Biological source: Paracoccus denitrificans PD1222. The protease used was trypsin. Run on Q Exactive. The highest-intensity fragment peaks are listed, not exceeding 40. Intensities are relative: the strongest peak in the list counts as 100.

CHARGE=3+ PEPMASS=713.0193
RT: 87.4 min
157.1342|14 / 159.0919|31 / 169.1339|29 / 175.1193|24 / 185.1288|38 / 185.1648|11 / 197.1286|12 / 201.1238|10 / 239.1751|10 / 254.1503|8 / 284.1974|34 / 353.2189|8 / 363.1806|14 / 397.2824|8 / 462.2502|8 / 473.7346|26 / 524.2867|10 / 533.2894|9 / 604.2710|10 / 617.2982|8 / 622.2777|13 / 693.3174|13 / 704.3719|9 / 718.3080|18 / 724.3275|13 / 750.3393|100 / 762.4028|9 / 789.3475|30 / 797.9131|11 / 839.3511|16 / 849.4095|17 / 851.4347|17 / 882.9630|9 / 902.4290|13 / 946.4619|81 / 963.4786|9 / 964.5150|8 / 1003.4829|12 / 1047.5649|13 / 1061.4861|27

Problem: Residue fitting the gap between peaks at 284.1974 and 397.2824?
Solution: The spacing comes out at 113.0850. That corresponds to leucine or isoleucine (L/I), residue mass 113.0841.

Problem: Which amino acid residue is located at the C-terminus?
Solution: Arginine (R)

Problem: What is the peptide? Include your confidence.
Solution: IAVISYDNSIDPVGAC[+57.0215]VGMR [99%]

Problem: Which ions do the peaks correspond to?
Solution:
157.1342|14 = a2 / 159.0919|31 = none / 169.1339|29 = PV-28 internal / 175.1193|24 = y1 / 185.1288|38 = b2 / 185.1648|11 = none / 197.1286|12 = PV internal / 201.1238|10 = IS internal / 239.1751|10 = none / 254.1503|8 = PVG internal / 284.1974|34 = b3 / 353.2189|8 = none / 363.1806|14 = y3 / 397.2824|8 = b4 / 462.2502|8 = y4 / 473.7346|26 = y9^2 / 524.2867|10 = none / 533.2894|9 = none / 604.2710|10 = none / 617.2982|8 = none / 622.2777|13 = y5 / 693.3174|13 = y6 / 704.3719|9 = none / 718.3080|18 = none / 724.3275|13 = none / 750.3393|100 = y7 / 762.4028|9 = b7 / 789.3475|30 = none / 797.9131|11 = none / 839.3511|16 = none / 849.4095|17 = y8 / 851.4347|17 = none / 882.9630|9 = none / 902.4290|13 = none / 946.4619|81 = y9 / 963.4786|9 = b9 / 964.5150|8 = none / 1003.4829|12 = y19-18^2 / 1047.5649|13 = none / 1061.4861|27 = y10

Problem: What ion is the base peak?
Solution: That's y7 at m/z 750.3393, in other words the last 7 residues (GACVGMR), charge 1+.

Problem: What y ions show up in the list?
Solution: y1, y3, y4, y5, y6, y7, y8, y9 and y10.

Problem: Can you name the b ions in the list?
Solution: b2, b3, b4, b7 and b9.

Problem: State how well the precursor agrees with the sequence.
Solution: The theoretical value, m/z 713.0187, yields a relative error of +0.8 ppm.